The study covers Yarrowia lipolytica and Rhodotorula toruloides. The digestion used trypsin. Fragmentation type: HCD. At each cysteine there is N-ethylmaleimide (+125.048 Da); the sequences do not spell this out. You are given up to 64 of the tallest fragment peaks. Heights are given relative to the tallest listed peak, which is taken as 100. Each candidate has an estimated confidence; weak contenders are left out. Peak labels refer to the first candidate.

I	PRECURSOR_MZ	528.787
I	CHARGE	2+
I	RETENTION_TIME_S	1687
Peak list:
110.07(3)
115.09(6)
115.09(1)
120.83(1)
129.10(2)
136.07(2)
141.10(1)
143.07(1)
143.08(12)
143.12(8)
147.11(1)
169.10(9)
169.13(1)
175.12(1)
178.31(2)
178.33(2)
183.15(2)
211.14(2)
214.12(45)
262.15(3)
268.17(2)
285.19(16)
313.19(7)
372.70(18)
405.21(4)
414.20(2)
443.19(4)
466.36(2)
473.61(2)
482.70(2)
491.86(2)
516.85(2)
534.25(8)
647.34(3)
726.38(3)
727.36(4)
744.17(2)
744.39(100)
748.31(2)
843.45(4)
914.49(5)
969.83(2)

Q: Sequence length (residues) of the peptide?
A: 11 residues long.

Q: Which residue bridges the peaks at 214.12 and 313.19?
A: The two peaks differ by 99.07; this matches valine (V), residue mass 99.07.

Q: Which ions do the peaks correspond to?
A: 147.11: y1, 405.21: y4, 534.25: y5, 647.34: y6, 744.39: y7, 372.70: y7²⁺, 843.45: y8, 914.49: y9, 143.08: b2, 214.12: b3, 313.19: b4, 129.10: y1-H2O, 726.38: y7-H2O, 727.36: y7-NH3, 115.09: a2, 285.19: a4, 183.15: PI-CO internal, 211.14: PI internal, 268.17: AVP internal, 414.20: IENG internal

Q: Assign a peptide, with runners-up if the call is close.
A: AAAVPIENGSK (0.99)